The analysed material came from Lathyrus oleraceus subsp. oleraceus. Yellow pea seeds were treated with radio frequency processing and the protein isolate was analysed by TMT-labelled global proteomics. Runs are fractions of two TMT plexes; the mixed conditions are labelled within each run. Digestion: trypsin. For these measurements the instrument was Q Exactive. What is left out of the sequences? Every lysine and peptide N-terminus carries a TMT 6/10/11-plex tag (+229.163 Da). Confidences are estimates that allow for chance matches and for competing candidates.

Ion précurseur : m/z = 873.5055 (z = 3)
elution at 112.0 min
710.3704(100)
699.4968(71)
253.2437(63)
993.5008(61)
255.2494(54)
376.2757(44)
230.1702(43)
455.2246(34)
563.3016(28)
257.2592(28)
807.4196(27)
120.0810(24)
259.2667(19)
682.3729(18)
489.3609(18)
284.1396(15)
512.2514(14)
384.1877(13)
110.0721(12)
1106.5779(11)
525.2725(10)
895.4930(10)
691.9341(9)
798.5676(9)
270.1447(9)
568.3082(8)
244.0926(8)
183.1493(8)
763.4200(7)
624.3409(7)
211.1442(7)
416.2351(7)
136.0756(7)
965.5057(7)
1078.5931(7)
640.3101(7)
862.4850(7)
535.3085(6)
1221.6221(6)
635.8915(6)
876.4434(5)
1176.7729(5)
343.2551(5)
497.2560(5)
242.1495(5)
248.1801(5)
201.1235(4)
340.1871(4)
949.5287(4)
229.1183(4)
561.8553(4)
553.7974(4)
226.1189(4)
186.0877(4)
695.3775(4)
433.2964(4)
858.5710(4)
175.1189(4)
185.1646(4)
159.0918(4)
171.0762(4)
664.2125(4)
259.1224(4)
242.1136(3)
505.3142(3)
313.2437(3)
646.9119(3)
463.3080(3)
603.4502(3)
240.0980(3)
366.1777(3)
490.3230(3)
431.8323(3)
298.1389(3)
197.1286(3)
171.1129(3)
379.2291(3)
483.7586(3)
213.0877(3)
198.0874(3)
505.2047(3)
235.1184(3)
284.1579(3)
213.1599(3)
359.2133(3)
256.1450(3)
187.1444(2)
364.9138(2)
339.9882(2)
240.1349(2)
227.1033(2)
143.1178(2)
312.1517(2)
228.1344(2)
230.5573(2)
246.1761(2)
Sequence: EGFFPWIDQVASTLVPLLK
Conf.: 99%
Next best: none in contention
Modifications: only the fixed ones | Molecular formula: C121[13C]8H198N24[15N]2O31 | Theoretical neutral mass: 2617.4925 Da | Error: +0.8 ppm | Explained intensity: 56% | Cleavages seen: 12 of 18 | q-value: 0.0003 | Observed mass: 2617.495 Da
Peak labels: 710.3704 [b4], 699.4968 [y4], 993.5008 [b6], 376.2757 [y1], 230.1702 [tag ion], 563.3016 [b3], 807.4196 [b5], 120.0810 [immonium F], 682.3729 [a4], 489.3609 [y2], 284.1396 [int PW], 512.2514 [int PWID], 1106.5779 [b7], 798.5676 [y5], 244.0926 [int DQ], 183.1493 [int PL-CO], 211.1442 [int PL], 416.2351 [b2], 965.5057 [a6], 1078.5931 [a7], 640.3101 [int PWIDQ], 535.3085 [a3], 1221.6221 [b8], 201.1235 [int ID-CO], 229.1183 [int ID], 185.1646 [int LV-CO], 159.0918 [immonium W], 197.1286 [int VP], 171.1129 [int VA], 213.1599 [int LV], 359.2133 [b1], 256.1450 [int PW-CO], 143.1178 [int VA-CO], 228.1344 [int QV]